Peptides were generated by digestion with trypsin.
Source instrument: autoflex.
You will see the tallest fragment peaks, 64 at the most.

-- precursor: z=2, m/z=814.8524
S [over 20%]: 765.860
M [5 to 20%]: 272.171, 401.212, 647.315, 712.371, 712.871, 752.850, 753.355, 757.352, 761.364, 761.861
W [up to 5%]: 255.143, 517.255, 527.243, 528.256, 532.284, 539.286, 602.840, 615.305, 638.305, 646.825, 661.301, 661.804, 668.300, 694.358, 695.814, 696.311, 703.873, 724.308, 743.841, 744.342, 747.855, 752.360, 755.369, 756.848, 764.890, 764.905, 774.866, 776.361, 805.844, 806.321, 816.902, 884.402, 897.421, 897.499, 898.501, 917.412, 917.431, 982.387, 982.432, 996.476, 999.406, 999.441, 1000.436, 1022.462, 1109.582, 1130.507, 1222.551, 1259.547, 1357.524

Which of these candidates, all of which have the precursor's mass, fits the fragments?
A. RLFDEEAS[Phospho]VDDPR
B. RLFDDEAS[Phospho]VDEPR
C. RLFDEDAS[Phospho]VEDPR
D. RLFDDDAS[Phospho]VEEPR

Choose B, RLFDDEAS[Phospho]VDEPR. Matching b and y ions: 3 for A, 8 for B, 5 for C and 6 for D.

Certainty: confident, 99%
Assigned peaks: 255.143 y2-NH3, 272.171 y2, 401.212 y3, 532.284 b4, 615.305 y5, 647.315 b5, 755.369 y7-H3PO4, 765.860 precursor-H3PO4 2+, 776.361 b6, 805.844 precursor-H2O 2+, 884.402 y8-H3PO4, 982.387 y8, 999.441 y9-H3PO4, 1130.507 b10-H3PO4, 1259.547 b11-H3PO4, 1357.524 b11